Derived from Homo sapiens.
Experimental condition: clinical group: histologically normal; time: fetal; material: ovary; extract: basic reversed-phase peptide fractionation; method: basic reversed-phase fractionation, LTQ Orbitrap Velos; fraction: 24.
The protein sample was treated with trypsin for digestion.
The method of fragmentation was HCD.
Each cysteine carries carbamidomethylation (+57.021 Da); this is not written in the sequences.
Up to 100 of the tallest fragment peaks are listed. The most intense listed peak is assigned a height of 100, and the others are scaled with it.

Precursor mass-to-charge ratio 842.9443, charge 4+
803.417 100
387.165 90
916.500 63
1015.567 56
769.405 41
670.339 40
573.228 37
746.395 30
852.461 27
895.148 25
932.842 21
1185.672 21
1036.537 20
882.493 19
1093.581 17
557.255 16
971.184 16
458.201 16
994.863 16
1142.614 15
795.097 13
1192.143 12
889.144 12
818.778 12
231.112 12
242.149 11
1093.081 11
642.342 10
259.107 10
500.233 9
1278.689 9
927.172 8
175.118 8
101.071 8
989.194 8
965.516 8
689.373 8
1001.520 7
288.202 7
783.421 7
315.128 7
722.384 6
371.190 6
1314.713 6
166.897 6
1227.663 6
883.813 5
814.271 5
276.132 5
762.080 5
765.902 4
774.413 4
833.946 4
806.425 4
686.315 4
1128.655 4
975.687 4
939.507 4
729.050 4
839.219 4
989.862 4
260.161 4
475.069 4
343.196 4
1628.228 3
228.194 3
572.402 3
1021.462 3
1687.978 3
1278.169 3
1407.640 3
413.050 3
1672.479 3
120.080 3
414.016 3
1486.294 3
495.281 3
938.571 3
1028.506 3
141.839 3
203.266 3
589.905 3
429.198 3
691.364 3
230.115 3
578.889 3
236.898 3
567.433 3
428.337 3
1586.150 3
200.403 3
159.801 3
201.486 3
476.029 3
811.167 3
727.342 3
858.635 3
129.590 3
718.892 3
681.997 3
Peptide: (pyro)-QFQADLQTAVVIANDIKSEAQEEIGDLKRR
ID confidence: 0.99
Elemental formula: C145H238N42O50
Calculated mass: 3367.7372 Da
Share of listed intensity explained: 44%
Bonds covered: 16 of 29
Protein match: Cytospin-A (SPECC1L, Q69YQ0)
Protein positions: 748-777
Residues whose order the peaks leave open: Q1-F2, A13-K17, A20-D26, L27-R29
Fragment matches: 175.118 is y1, 572.402 is y4, 1314.713 is y11, 722.384 is y12++, 765.902 is y13++, 1036.537 is y18++, 691.364 is y18+++, 1093.081 is y19++, 729.050 is y19+++, 1142.614 is y20++, 762.080 is y20+++, 1192.143 is y21++, 795.097 is y21+++, 1227.663 is y22++, 818.778 is y22+++, 852.461 is y23+++, 895.148 is y24+++, 932.842 is y25+++, 971.184 is y26+++, 994.863 is y27+++, 746.395 is y27++++, 259.107 is b2, 387.165 is b3, 458.201 is b4, 573.228 is b5, 686.315 is b6, 231.112 is a2, 315.128 is int(QAD), 343.196 is int(LQT), 429.198 is int(EEIG), 500.233 is int(QEEI), 101.071 is imm(Q), 120.080 is imm(F), 1093.581 is y19++ iso1